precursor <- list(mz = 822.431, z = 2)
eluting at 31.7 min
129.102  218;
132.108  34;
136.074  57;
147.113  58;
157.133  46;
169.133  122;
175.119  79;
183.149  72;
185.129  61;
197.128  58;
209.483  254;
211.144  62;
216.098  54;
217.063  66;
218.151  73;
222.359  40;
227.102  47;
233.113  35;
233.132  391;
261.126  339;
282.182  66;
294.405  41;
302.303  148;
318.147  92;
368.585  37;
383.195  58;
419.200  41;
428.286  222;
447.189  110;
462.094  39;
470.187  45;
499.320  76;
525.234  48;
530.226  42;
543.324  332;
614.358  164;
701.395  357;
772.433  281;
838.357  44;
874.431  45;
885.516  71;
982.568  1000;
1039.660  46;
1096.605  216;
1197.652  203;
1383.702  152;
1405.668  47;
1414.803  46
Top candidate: M(ox)LGETNPLASAPGTIR - 0.90
Elemental formula: C69H118N20O24S | Monoisotopic mass: 1642.8349 Da | Backbone bonds with an ion: 11 of 15 | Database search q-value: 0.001 | From protein: Nucleoside diphosphate kinase (G6F51_005874, A0A9P7CB84) | Position in protein: 87-102 | Organism: Rhizopus oryzae | Measured neutral mass: 1642.847 Da
Matched peaks:
y10: 982.568
a2: 233.132
y7: 701.395
b2: 261.126
y5: 543.324
y8: 772.433
y11: 1096.605
y12: 1197.652
y6: 614.358
y14: 1383.702
b4: 447.189
b3: 318.147
y1: 175.119
int. PL-CO: 183.149
y9: 885.516
int. PLA: 282.182
int. PL: 211.144
int. LA: 185.129
b2-CH4SO: 197.128
b4-CH4SO: 383.195
int. TN: 216.098
int. LA-CO: 157.133
b5-H2O: 530.226

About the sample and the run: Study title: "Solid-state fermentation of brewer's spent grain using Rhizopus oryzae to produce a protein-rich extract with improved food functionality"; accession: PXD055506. The study's record names Hordeum vulgare and Rhizopus arrhizus. The sample: treatment: solid-state fermentation with Rhizopus oryzae; material: brewer's spent grain. The peptides result from digestion with trypsin. The instrument was Q Exactive HF, and the fragmentation method was HCD.